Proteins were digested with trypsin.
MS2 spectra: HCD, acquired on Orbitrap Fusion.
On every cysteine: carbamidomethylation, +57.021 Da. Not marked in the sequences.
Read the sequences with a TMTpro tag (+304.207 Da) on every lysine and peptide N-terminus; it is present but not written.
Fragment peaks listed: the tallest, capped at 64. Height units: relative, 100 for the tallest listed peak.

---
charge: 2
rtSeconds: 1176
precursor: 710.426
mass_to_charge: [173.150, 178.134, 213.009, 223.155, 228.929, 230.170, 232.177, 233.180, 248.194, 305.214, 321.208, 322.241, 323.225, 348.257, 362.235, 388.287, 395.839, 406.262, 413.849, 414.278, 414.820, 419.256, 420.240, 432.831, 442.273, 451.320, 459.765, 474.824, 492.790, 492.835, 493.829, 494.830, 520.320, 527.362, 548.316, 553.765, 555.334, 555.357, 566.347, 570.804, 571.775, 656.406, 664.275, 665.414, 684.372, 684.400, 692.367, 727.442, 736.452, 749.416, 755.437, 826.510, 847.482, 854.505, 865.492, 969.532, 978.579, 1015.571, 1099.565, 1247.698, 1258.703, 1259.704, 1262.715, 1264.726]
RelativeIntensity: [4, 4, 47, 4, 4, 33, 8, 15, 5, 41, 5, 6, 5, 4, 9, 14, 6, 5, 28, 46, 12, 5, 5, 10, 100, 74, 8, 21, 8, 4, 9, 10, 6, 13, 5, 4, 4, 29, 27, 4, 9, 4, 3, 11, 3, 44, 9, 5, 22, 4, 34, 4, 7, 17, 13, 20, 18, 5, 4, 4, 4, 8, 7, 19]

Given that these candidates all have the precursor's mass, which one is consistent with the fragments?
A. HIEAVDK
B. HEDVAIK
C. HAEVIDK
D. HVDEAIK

A

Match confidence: firm
Annotation: 442.273 (b1); 451.320 (y1); 414.278 (a1); 684.400 (b3); 305.214 (whole tag); 755.437 (b4); 555.357 (b2); 566.347 (y2); 736.452 (y4); 969.532 (b6); 978.579 (y6); 854.505 (b5); 865.492 (y5); 527.362 (a2); 665.414 (y3); 847.482 (y5-H2O); 727.442 (a4); 656.406 (a3); 826.510 (a5)